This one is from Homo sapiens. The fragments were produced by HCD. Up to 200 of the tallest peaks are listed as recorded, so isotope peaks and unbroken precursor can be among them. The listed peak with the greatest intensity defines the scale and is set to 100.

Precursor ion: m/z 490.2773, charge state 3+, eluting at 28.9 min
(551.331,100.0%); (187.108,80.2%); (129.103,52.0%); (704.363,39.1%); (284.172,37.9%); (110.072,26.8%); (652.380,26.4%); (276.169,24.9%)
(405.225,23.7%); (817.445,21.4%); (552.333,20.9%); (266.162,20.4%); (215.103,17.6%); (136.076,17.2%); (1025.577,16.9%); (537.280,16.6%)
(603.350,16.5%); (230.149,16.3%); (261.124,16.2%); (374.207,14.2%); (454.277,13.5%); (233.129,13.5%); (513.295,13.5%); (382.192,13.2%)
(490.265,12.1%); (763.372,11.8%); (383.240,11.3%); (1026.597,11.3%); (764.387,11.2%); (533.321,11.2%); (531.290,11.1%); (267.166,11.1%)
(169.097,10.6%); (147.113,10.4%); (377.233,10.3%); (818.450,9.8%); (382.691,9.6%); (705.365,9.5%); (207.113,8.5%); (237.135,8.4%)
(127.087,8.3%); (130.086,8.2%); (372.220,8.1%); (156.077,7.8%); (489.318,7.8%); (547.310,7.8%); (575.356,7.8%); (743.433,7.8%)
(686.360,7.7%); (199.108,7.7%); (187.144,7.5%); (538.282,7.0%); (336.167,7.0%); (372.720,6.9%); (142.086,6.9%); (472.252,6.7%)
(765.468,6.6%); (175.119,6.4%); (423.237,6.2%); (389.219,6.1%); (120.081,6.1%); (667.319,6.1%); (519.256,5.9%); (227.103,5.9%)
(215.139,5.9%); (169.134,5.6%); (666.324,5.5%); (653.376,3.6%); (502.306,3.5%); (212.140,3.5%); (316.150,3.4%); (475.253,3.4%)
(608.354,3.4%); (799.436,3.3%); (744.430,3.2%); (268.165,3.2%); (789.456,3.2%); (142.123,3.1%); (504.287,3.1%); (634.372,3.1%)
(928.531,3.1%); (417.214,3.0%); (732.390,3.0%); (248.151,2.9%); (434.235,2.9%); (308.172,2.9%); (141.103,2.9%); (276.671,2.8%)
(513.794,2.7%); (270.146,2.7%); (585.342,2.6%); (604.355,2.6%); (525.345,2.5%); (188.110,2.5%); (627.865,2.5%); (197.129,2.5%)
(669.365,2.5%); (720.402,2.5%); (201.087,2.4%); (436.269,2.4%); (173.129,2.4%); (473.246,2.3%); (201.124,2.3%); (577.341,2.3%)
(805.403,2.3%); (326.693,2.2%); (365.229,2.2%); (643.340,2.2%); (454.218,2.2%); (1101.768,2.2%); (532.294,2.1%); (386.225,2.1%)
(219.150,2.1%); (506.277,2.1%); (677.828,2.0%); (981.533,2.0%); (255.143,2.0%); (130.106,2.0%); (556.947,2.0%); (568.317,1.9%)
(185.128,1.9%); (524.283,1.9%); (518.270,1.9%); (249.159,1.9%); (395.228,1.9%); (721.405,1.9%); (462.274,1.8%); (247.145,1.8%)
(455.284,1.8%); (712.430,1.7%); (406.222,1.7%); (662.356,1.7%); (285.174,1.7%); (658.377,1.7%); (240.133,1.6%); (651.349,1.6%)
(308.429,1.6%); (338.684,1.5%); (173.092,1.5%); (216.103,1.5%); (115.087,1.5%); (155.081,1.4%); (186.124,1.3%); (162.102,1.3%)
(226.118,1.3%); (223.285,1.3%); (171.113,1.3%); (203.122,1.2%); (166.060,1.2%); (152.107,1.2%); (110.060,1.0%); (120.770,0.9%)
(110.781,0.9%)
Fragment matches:
110.072  Imm-H
129.103  y1-18
130.086  y1-17
130.106  y1-18 iso1
136.076  Imm-Y
141.103  int PA-28
147.113  y1
169.097  int PA
171.113  int AV
173.129  int VT-28
187.108  a2
187.144  int IT-28
188.110  a2 iso1
197.129  int IT-18
199.108  int TP
201.124  int VT
212.140  int TK-18
215.103  b2
215.139  int IT
230.149  int TK
233.129  int PY-28
237.135  int VH
261.124  int PY
266.162  y2-18
268.165  int PAV
270.146  int TPA
276.169  y5^2
276.671  y5^2 iso1
284.172  y2
285.174  y2 iso1
308.172  int AVH
316.150  b3
326.693  y6^2
365.229  y3-18
374.207  int PYI
383.240  y3
389.219  int KPY
405.225  int PAVH
436.269  y4-18
454.277  y4
455.284  y4 iso1
475.253  int PYIT
490.265  int TKPY
502.306  int KPYI
504.287  y9-18^2
513.295  y9^2
513.794  y9^2 iso1
551.331  y5
552.333  y5 iso1
577.341  y10^2
627.865  y11^2
634.372  y6-18
652.380  y6
704.363  b6
705.365  b6 iso1
765.468  y7
789.456  a7
799.436  b7-18
817.445  b7
818.450  b7 iso1
928.531  y8
1025.577  y9
Candidate: DVTKPYITPAVHK (0.99)
Modified residues: none | Monoisotopic mass: 1467.8086 Da | Intensity explained: 67% | Cleavages seen: 11 of 12 | Protein: N(6)-adenine-specific methyltransferase METTL4 (METTL4, Q8N3J2) | Position in protein: 94-106 | Species: Homo sapiens | Residues whose order the peaks leave open: D1-V2